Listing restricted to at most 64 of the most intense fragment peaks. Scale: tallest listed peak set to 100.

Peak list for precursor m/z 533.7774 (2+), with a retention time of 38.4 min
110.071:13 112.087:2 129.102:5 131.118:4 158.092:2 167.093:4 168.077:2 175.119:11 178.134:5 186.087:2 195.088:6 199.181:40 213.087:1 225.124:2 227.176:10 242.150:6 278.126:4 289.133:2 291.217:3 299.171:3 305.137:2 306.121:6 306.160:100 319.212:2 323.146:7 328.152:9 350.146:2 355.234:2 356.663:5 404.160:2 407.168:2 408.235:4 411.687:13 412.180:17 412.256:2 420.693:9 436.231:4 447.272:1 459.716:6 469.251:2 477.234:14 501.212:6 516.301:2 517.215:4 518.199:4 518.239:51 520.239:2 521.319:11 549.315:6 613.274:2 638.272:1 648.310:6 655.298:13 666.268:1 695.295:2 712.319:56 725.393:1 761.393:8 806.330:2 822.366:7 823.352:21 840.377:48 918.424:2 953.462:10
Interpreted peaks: 175.119 y1 +R, 306.160 y2 +M, 518.239 y4 +PD, 655.298 y5 +H, 328.152 y5^2, 712.319 y6 +G, 356.663 y6^2, 840.377 y7 +Q, 420.693 y7^2, 953.462 y8 +L, 477.234 y8^2, 227.176 b2 +IL, 355.234 b3 +Q, 412.256 b4 +G, 549.315 b5 +H, 761.393 b7 +PD, 158.092 y1-NH3, 289.133 y2-NH3, 404.160 y3-NH3, 501.212 y4-NH3, 638.272 y5-NH3, 695.295 y6-NH3, 822.366 y7-H2O, 823.352 y7-NH3, 411.687 y7-H2O^2, 412.180 y7-NH3^2, 199.181 a2, 521.319 a5, 167.093 internal GH-CO, 186.087 internal QG, 195.088 internal GH, 213.087 internal PD, 242.150 internal LQ, 299.171 internal LQG, 323.146 internal QGH, 350.146 internal HPD, 407.168 internal GHPD, 436.231 internal LQGH, 110.071 immonium H, 112.087 immonium R-NH3
Candidate: ILQGHPDMR - very strong
Molecular formula: C45H75N15O13S
Calculated monoisotopic mass: 1065.5389 Da
Error: +1.2 ppm
Backbone bonds with an ion: 7 of 8
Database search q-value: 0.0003
Measured neutral mass: 1065.540 Da
Order taken from the database: P6-D7

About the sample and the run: enzyme=trypsin. Fragmentation was carried out by HCD, with Orbitrap Exploris 480 as the instrument.